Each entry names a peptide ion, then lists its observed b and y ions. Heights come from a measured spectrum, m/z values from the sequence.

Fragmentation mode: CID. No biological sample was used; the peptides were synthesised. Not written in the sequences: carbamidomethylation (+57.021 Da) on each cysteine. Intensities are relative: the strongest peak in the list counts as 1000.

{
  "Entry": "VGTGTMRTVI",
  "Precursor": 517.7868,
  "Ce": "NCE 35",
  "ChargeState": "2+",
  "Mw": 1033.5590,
  "mz": [157.097, 231.170, 258.145, 310.183, 315.166, 332.218, 352.181, 389.218, 402.705, 416.214, 439.742, 452.239, 468.253, 488.319, 547.254, 619.360, 703.356, 720.407, 777.429, 804.403, 878.476, 903.472, 935.498],
  "intensity": [15, 32, 50, 3, 27, 18, 10, 26, 113, 53, 202, 1000, 54, 127, 33, 169, 126, 104, 151, 131, 76, 230, 64],
  "ann": ["b2", "y2", "b3", "y5^2+", "b4", "y3", "b7^2+", "y7^2+", "b8^2+", "b5", "y8^2+", "b9^2+", "y9^2+", "y4", "b6", "y5", "b7", "y6", "y7", "b8", "y8", "b9", "y9"]
}

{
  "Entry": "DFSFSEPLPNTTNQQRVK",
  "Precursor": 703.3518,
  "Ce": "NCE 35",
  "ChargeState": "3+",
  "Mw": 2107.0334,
  "mz": [246.181, 263.103, 265.674, 329.703, 350.135, 402.282, 437.249, 487.773, 497.203, 530.341, 544.794, 584.235, 593.320, 649.862, 658.399, 698.389, 713.278, 762.910, 772.442, 806.426, 810.330, 873.490, 879.960, 923.415, 923.476, 974.538, 981.471, 997.010, 1020.467, 1088.581, 1134.510, 1185.633, 1235.558, 1611.845],
  "intensity": [6, 65, 1, 4, 47, 7, 1, 11, 22, 51, 10, 103, 486, 69, 40, 6, 31, 300, 23, 989, 6, 18, 510, 1000, 1000, 18, 161, 5, 1, 8, 4, 29, 2, 1],
  "ann": ["y2", "b2", "y4^2+", "y5^2+", "b3", "y3", "y7^2+", "y8^2+", "b4", "y4", "y9^2+", "b5", "y10^2+", "y11^2+", "y5", "y12^2+", "b6", "y13^2+", "y6", "y14^2+", "b7", "y7", "y15^2+", "b8", "y16^2+", "y8", "b17^2+", "y17^2+", "b9", "y9", "b10", "y10", "b11", "y14"]
}

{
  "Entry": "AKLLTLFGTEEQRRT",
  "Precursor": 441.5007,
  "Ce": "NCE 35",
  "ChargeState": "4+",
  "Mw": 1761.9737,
  "mz": [144.761, 157.115, 187.447, 200.139, 213.657, 230.461, 264.181, 276.167, 280.667, 307.158, 313.223, 320.723, 326.165, 345.188, 375.188, 394.257, 409.709, 412.883, 422.768, 426.307, 432.268, 446.565, 460.233, 473.292, 484.260, 488.744, 496.612, 521.954, 527.355, 537.813, 548.646, 560.326, 562.278, 602.335, 618.820, 640.439, 666.364, 669.344, 689.369, 744.414, 782.428, 787.508, 844.529, 919.459, 945.577, 976.481, 1074.619],
  "intensity": [2, 11, 14, 16, 4, 4, 38, 2, 22, 59, 20, 295, 39, 15, 1000, 161, 61, 216, 34, 113, 181, 1, 81, 10, 18, 762, 3, 31, 146, 10, 41, 13, 729, 20, 87, 268, 1, 8, 2, 5, 2, 11, 1, 1, 1, 1, 1],
  "ann": ["y3^3+", "b3^2+", "y4^3+", "b2", "b4^2+", "y5^3+", "b5^2+", "y2", "y4^2+", "y7^3+", "b3", "b6^2+", "y8^3+", "y5^2+", "y9^3+", "b7^2+", "y6^2+", "y10^3+", "b8^2+", "b4", "y3", "y11^3+", "y7^2+", "b9^2+", "y12^3+", "y8^2+", "b13^3+", "y13^3+", "b5", "b10^2+", "b14^3+", "y4", "y9^2+", "b11^2+", "y10^2+", "b6", "b12^2+", "y11^2+", "y5", "b13^2+", "y13^2+", "b7", "b8", "y7", "b9", "y8", "b10"]
}

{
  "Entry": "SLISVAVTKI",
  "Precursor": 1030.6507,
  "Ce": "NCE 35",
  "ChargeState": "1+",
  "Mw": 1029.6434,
  "mz": [314.207, 361.245, 401.239, 460.313, 500.308, 531.350, 571.345, 630.419, 670.413, 717.451, 771.461, 830.535, 899.556, 943.619],
  "intensity": [61, 177, 85, 462, 208, 808, 1000, 263, 565, 584, 728, 246, 571, 11],
  "ann": ["b3", "y3", "b4", "y4", "b5", "y5", "b6", "y6", "b7", "y7", "b8", "y8", "b9", "y9"]
}

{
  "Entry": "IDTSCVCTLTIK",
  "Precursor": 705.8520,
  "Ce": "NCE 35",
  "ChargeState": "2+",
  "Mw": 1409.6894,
  "mz": [229.118, 260.197, 330.166, 361.245, 368.207, 417.198, 474.329, 497.757, 541.273, 575.376, 577.229, 591.797, 649.310, 676.297, 735.407, 834.475, 836.328, 937.375, 994.506, 1050.459, 1081.538, 1151.507, 1182.586, 1264.591, 1297.613],
  "intensity": [75, 76, 91, 361, 2, 38, 142, 191, 82, 312, 100, 787, 86, 225, 1000, 697, 88, 67, 591, 194, 422, 49, 293, 49, 92],
  "ann": ["b2", "y2", "b3", "y3", "y6^2+", "b4", "y4", "y8^2+", "y9^2+", "y5", "b5", "y10^2+", "y11^2+", "b6", "y6", "y7", "b7", "b8", "y8", "b9", "y9", "b10", "y10", "b11", "y11"]
}

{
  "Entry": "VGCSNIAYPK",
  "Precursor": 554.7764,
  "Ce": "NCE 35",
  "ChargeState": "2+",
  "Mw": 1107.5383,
  "mz": [157.097, 244.166, 296.179, 317.128, 353.200, 404.160, 407.229, 476.731, 478.266, 505.242, 518.203, 591.350, 631.287, 702.324, 705.393, 792.425, 865.387, 952.456, 962.440, 1009.477],
  "intensity": [3, 765, 3, 70, 49, 18, 503, 371, 183, 93, 64, 65, 54, 294, 69, 194, 1000, 63, 61, 70],
  "ann": ["b2", "y2", "y5^2+", "b3", "y6^2+", "b4", "y3", "y8^2+", "y4", "y9^2+", "b5", "y5", "b6", "b7", "y6", "y7", "b8", "y8", "b9", "y9"]
}

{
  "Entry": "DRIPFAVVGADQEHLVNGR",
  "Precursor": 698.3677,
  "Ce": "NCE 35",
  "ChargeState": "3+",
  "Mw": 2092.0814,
  "mz": [223.130, 232.140, 272.135, 315.174, 346.183, 348.201, 385.219, 400.227, 412.722, 445.252, 449.761, 476.752, 478.272, 482.272, 513.790, 534.265, 558.336, 569.784, 571.304, 598.294, 629.341, 635.333, 647.829, 695.395, 700.378, 732.881, 799.446, 806.416, 824.926, 854.942, 874.460, 898.515, 911.484, 931.481, 952.496, 955.536, 959.992, 989.534, 1026.573, 1067.523, 1138.560, 1141.600, 1195.581, 1269.659, 1294.650, 1393.718, 1398.701, 1464.755],
  "intensity": [16, 73, 103, 55, 360, 386, 241, 241, 55, 825, 223, 237, 203, 95, 120, 138, 906, 282, 113, 478, 273, 301, 515, 15, 22, 165, 1000, 200, 963, 295, 744, 514, 495, 339, 356, 215, 255, 88, 212, 324, 121, 449, 377, 30, 111, 28, 202, 15],
  "ann": ["y4^2+", "y2", "b2", "b5^2+", "y3", "y6^2+", "b3", "b7^2+", "y7^2+", "y4", "b8^2+", "y8^2+", "b9^2+", "b4", "b10^2+", "y9^2+", "y5", "y10^2+", "b11^2+", "y11^2+", "b5", "b12^2+", "y12^2+", "y6", "b6", "y14^2+", "b7", "y15^2+", "b15^2+", "y16^2+", "b16^2+", "b8", "y17^2+", "b17^2+", "y8", "b9", "b18^2+", "y18^2+", "b10", "y9", "y10", "b11", "y11", "b12", "y12", "y13", "b13", "y14"]
}

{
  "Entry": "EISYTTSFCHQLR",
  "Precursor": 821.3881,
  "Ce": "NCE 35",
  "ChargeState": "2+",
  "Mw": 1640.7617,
  "mz": [243.134, 288.203, 330.166, 416.262, 474.229, 493.229, 524.753, 553.320, 575.277, 594.277, 613.761, 656.809, 695.325, 700.325, 713.351, 734.332, 756.867, 782.357, 860.420, 929.425, 947.452, 1048.499, 1089.456, 1149.547, 1226.515, 1312.610, 1354.573, 1399.642, 1467.657],
  "intensity": [11, 51, 20, 128, 34, 18, 73, 256, 222, 31, 4, 316, 15, 1000, 422, 17, 198, 34, 343, 31, 516, 566, 14, 527, 80, 79, 74, 118, 93],
  "ann": ["b2", "y2", "b3", "y3", "y7^2+", "b4", "y8^2+", "y4", "y9^2+", "b5", "b10^2+", "y10^2+", "b6", "y11^2+", "y5", "b12^2+", "y12^2+", "b7", "y6", "b8", "y7", "y8", "b9", "y9", "b10", "y10", "b11", "y11", "b12"]
}

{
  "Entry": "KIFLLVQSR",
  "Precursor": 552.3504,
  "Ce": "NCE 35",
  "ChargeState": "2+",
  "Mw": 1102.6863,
  "mz": [175.119, 242.186, 245.143, 262.151, 308.215, 357.749, 358.227, 389.255, 390.210, 431.761, 465.295, 488.303, 489.278, 502.339, 602.362, 615.423, 714.491, 715.446, 842.550, 862.515, 929.582, 975.599],
  "intensity": [13, 75, 6, 37, 10, 3, 9, 57, 121, 12, 8, 27, 364, 117, 364, 151, 83, 295, 31, 1000, 20, 523],
  "ann": ["y1", "b2", "y4^2+", "y2", "b5^2+", "b6^2+", "y6^2+", "b3", "y3", "y7^2+", "b8^2+", "y8^2+", "y4", "b4", "y5", "b5", "b6", "y6", "b7", "y7", "b8", "y8"]
}

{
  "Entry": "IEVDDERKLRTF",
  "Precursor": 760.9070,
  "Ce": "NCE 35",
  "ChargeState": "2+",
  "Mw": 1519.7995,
  "mz": [243.134, 267.134, 342.202, 410.761, 423.235, 429.204, 475.283, 493.251, 532.796, 536.319, 549.793, 572.256, 590.309, 627.844, 639.844, 664.414, 678.367, 701.299, 704.365, 820.515, 857.400, 949.558, 985.495, 1064.585, 1098.579, 1179.612, 1254.680, 1278.680, 1355.728],
  "intensity": [34, 10, 57, 170, 43, 3, 1000, 10, 558, 74, 17, 26, 44, 240, 774, 199, 89, 20, 47, 55, 53, 62, 29, 14, 20, 4, 1, 3, 3],
  "ann": ["b2", "y2", "b3", "y6^2+", "y3", "b7^2+", "y7^2+", "b8^2+", "y8^2+", "y4", "b9^2+", "b5", "y9^2+", "b10^2+", "y10^2+", "y5", "b11^2+", "b6", "y11^2+", "y6", "b7", "y7", "b8", "y8", "b9", "y9", "b10", "y10", "b11"]
}